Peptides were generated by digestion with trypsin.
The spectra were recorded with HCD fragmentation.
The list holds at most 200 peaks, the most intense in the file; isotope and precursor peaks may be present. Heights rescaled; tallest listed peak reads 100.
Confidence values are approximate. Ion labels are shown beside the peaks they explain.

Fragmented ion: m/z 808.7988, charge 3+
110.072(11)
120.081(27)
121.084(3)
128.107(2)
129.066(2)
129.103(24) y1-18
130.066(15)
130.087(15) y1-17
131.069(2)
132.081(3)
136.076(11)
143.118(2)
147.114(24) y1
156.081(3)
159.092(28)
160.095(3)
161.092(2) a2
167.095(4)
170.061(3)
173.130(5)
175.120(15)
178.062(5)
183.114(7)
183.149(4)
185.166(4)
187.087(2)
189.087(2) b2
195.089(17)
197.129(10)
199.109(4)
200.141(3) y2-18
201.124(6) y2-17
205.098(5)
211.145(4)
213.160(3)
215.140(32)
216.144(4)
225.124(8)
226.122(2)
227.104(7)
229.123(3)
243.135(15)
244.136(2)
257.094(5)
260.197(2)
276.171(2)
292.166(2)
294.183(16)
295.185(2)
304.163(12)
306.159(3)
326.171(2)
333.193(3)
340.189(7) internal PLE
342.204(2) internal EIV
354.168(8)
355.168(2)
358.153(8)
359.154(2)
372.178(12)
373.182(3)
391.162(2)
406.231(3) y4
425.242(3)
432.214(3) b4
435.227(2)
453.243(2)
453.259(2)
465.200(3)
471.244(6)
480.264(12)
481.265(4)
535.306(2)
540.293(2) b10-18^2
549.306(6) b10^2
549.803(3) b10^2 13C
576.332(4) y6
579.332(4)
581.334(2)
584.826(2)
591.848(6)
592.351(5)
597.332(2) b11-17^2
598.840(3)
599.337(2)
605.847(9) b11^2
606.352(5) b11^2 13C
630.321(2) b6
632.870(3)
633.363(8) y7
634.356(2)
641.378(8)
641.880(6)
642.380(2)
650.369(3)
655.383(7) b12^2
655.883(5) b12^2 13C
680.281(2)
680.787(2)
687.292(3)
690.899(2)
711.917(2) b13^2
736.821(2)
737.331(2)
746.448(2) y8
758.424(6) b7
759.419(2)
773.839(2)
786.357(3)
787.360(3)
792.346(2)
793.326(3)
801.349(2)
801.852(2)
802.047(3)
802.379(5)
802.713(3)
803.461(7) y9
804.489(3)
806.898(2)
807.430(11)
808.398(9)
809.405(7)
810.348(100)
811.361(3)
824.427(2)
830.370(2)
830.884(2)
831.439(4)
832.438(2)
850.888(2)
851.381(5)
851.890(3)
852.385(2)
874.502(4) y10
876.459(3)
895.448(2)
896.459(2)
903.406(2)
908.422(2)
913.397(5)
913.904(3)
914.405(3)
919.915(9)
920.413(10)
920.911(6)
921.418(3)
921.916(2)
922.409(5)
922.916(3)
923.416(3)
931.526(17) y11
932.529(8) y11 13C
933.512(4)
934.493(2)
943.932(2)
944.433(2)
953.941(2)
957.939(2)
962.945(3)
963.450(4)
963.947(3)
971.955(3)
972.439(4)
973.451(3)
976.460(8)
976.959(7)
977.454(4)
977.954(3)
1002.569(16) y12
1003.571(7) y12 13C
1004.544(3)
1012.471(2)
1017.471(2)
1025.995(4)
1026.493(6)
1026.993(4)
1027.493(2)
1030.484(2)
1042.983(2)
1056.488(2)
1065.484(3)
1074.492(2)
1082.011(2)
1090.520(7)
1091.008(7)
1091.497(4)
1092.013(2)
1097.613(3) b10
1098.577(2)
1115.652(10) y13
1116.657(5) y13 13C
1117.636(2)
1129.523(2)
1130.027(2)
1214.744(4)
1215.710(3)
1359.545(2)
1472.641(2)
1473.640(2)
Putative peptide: TSSRPTKPLEIVIAGAGLGGLSTAK (firm)
PTMs: none | Formula: C106H186N30O34 | Calculated mass: 2423.3748 Da | Precursor error: -0.1 ppm | Explained intensity: 21% | Backbone bonds with an ion: 16 of 24 | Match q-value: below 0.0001 | Observed mass: 2423.375 Da